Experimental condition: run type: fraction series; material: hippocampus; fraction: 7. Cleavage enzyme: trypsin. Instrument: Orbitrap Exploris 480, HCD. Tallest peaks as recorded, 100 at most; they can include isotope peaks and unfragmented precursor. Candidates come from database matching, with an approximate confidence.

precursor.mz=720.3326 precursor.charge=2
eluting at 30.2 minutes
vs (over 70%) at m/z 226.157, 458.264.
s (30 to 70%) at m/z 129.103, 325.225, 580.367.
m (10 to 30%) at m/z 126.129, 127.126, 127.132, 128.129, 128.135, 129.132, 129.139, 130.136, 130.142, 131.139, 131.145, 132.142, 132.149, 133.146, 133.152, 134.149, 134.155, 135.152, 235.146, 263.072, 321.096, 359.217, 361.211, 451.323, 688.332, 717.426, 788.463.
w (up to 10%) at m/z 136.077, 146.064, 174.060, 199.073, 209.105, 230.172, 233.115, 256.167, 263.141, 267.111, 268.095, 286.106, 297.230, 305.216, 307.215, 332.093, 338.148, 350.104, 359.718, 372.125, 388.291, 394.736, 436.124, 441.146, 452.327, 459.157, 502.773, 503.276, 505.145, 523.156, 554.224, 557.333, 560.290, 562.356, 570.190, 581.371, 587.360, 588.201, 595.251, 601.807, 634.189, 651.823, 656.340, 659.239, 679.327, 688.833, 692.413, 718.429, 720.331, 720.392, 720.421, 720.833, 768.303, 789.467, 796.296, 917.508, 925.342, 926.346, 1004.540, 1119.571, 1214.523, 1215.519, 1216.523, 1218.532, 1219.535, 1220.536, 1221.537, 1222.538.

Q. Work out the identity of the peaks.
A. 451.323: y1 | 580.367: y2 | 717.426: y3 | 788.463: y4 | 394.736: y4^2 | 917.508: y5 | 1004.540: y6 | 502.773: y6^2 | 1119.571: y7 | 560.290: y7^2 | 174.060: b1 | 321.096: b2 | 436.124: b3 | 523.156: b4 | 562.356: y2-18 | 372.125: b3-64 | 459.157: b4-64 | 505.145: b4-18 | 588.201: b5-64 | 634.189: b5-18 | 659.239: b6-64 | 796.296: b7-64 | 925.342: b8-64 | 146.064: a1 | 688.332: parent-64^2 | 720.331: parent^2 | 332.093: int. M[Oxidation]DS-18 | 338.148: int. EAH | 350.104: int. M[Oxidation]DS | 305.216: cleaved tag | 126.129: reporter ion | 127.126: reporter ion | 127.132: reporter ion | 128.129: reporter ion | 128.135: reporter ion | 129.132: reporter ion | 129.139: reporter ion | 130.136: reporter ion | 130.142: reporter ion | 131.139: reporter ion | 131.145: reporter ion | 132.142: reporter ion | 132.149: reporter ion | 133.146: reporter ion | 133.152: reporter ion | 134.149: reporter ion | 134.155: reporter ion | 135.152: reporter ion | 452.327: y1 iso1 | 503.276: y6^2 iso1 | 581.371: y2 iso1 | 688.833: parent-64^2 iso1 | 718.429: y3 iso1 | 720.833: parent^2 iso1 | 789.467: y4 iso1 | 926.346: b8-64 iso1

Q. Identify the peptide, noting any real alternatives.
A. {"[Acetyl]-MM[Oxidation]DSEAHEK[TMTpro]": "good, 95%"}

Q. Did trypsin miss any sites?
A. None.

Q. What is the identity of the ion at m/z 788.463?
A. mz=788.463; ion=y4; description=the last 4 residues (AHEK), charge 1+